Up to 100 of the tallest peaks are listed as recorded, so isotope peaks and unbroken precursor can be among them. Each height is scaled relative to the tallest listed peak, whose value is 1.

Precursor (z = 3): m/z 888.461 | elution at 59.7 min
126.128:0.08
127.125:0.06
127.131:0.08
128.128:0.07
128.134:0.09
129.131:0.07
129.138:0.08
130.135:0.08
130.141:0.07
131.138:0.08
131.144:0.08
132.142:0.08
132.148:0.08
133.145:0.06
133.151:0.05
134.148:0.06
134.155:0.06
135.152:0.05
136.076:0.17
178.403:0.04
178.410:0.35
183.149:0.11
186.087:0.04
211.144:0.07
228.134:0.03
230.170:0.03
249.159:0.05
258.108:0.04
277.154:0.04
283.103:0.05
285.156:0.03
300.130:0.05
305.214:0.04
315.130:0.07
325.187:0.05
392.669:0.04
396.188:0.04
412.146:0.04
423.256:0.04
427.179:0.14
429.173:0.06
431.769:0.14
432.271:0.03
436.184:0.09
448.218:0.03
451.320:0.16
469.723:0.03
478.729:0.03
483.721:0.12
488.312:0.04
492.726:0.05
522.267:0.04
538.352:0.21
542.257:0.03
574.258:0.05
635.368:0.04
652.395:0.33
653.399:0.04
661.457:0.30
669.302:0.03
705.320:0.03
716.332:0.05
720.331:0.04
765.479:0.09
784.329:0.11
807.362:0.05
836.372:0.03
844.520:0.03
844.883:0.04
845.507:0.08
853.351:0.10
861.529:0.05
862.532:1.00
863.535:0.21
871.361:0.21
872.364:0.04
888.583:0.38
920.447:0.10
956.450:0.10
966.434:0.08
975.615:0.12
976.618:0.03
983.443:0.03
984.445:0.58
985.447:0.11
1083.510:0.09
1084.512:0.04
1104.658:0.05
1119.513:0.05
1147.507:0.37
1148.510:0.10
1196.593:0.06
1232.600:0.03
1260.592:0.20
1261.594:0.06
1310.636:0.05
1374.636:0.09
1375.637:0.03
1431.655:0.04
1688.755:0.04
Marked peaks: 451.320 (y1 +K[TMTpro]), 538.352 (y2 +S), 652.395 (y3 +N), 765.479 (y4 +L), 862.532 (y5 +P), 431.769 (y5²⁺), 975.615 (y6 +L), 488.312 (y6²⁺), 1104.658 (y7 +E), 522.267 (b2 +[TMTpro]-GC[Carbamidomethyl]), 669.302 (b3 +M[Oxidation]), 784.329 (b4 +D), 871.361 (b5 +S), 984.445 (b6 +I), 1147.507 (b7 +Y), 1260.592 (b8 +L), 1374.636 (b9 +N), 1431.655 (b10 +G), 1688.755 (b12 +QE), 635.368 (y3-NH3), 844.520 (y5-H2O), 845.507 (y5-NH3), 423.256 (y5-NH3²⁺), 720.331 (b4-CH4SO), 807.362 (b5-CH4SO), 853.351 (b5-H2O), 920.447 (b6-CH4SO), 966.434 (b6-H2O), 1083.510 (b7-CH4SO), 1196.593 (b8-CH4SO), 1310.636 (b9-CH4SO), 956.450 (a6), 1119.513 (a7), 1232.600 (a8), 183.149 (internal LP-CO), 186.087 (internal GQ), 211.144 (internal LP), 228.134 (internal LN), 249.159 (internal IY-CO), 258.108 (internal QE), 277.154 (internal IY), 285.156 (internal LNG), 300.130 (internal NGQ), 315.130 (internal GQE), 325.187 (internal PLN), 429.173 (internal NGQE), 448.218 (internal YLNG), 136.076 (immonium Y), 305.214 (intact tag), 126.128 (reporter), 127.125 (reporter), 127.131 (reporter), 128.128 (reporter), 128.134 (reporter), 129.131 (reporter), 129.138 (reporter), 130.135 (reporter), 130.141 (reporter), 131.138 (reporter), 131.144 (reporter), 132.142 (reporter), 132.148 (reporter), 133.145 (reporter), 133.151 (reporter), 134.148 (reporter), 134.155 (reporter), 135.152 (reporter), 432.271 (y5²⁺ M+1), 653.399 (y3 M+1), 863.535 (y5 M+1), 872.364 (b5 M+1), 976.618 (y6 M+1), 985.447 (b6 M+1), 1084.512 (b7-CH4SO M+1), 1148.510 (b7 M+1), 1261.594 (b8 M+1), 1375.637 (b9 M+1)
Possible sequences:
  [TMTpro]-GC[Carbamidomethyl]M[Oxidation]DSIYLNGQELPLNSK[TMTpro] (99%)
Modified residues: a TMTpro tag on the N-terminus, carbamidomethylation on C2, oxidation on M3 and a TMTpro tag on K18; Chemical formula: C102[13C]14H189N25[15N]4O37S2; Calculated mass: 2662.3592 Da; Matched intensity: 79%; Bond coverage: 16 of 17; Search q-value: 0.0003; Protein match: Protocadherin Fat 1 (FAT1, Q14517); Position in protein: 3975-3992; Species: Homo sapiens; Neutral mass: 2662.361 Da

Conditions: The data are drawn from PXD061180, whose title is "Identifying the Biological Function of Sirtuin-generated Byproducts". The sample under study is from Homo sapiens. Conditions of this sample: strain: HCT116; material: cell lysate; extract: soluble fraction after 48-58 °C heat gradient; multiplexed treatments: water control, O-acetyl-ADP-ribose, ADP-ribose, nicotinamide, NAD, AMP (1 mM each). Peptides were produced with trypsin as the protease. Instrument used: Orbitrap Fusion Lumos. Fragmentation used: HCD.